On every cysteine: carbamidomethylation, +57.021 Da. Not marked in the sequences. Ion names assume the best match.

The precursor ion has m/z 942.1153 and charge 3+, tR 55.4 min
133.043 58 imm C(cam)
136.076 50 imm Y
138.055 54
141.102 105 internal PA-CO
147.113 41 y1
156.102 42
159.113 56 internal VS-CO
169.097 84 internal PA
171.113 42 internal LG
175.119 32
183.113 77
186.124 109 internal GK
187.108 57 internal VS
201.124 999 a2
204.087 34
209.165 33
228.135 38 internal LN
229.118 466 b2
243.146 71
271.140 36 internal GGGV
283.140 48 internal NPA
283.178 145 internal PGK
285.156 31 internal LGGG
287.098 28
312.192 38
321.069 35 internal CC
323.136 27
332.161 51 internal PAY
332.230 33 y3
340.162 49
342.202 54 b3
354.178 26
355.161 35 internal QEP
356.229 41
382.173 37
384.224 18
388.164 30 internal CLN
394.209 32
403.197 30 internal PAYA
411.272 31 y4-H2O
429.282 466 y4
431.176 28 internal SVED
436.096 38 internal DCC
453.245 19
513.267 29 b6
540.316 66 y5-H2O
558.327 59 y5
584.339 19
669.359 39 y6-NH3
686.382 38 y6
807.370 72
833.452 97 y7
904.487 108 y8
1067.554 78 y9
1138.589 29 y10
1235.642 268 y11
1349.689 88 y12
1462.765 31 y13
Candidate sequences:
  DLLGGGVSVEDCCLNPAYAFQEPGKK [0.99]
Mods: only the fixed ones; Precursor error: +1.2 ppm; Share of listed intensity explained: 85%; Cleavages seen: 15 of 25

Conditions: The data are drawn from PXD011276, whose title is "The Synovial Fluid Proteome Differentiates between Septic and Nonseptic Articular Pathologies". The sample was taken from Equus caballus. Protease for the digest: trypsin. The mass spectrometer used for acquisition was Q Exactive.